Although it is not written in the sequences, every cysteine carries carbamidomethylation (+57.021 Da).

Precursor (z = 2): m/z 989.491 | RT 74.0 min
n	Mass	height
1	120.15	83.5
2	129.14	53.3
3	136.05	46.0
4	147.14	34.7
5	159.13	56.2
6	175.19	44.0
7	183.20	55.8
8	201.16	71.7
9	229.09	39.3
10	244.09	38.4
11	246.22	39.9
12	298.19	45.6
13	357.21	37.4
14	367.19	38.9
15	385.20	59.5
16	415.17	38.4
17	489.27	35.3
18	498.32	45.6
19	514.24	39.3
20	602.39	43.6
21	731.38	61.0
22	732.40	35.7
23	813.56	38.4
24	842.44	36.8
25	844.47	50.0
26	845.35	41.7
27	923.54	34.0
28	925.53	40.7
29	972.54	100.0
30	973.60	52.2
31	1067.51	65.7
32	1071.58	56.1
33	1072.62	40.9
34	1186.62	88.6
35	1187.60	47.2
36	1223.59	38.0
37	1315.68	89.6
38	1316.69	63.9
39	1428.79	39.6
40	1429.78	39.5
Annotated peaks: y1 at 175.19 | y2 at 246.22 | y4 at 489.27 | y5 at 602.39 | y6 at 731.38 | y7 at 844.47 | y8 at 972.54 | y9 at 1071.58 | y10 at 1186.62 | y11 at 1315.68 | y12 at 1428.79 | b2 at 229.09 | b3-H2O at 298.19 | b4-H2O at 385.20 | a2 at 201.16 | immonium F at 120.15 | y6 iso1 at 732.40 | y8 iso1 at 973.60 | y9 iso1 at 1072.62 | y10 iso1 at 1187.60 | y11 iso1 at 1316.69 | y12 iso1 at 1429.78
Top hit: EVSSFLEDVQLELNEAR
Est. probability: 0.99
Matched intensity: 61%
Cleavages seen: 12 of 16
Order not shown by the fragments: E1-V2, S3-F5, N14-E15

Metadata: Sample source (organism): Exaiptasia diaphana. Sample details: material: host tissue fraction (symbionts removed). The protease used was trypsin. Recorded with HCD fragmentation (instrument: Orbitrap Fusion Lumos). Low-resolution MS/MS; allow 0.5 m/z on fragment masses.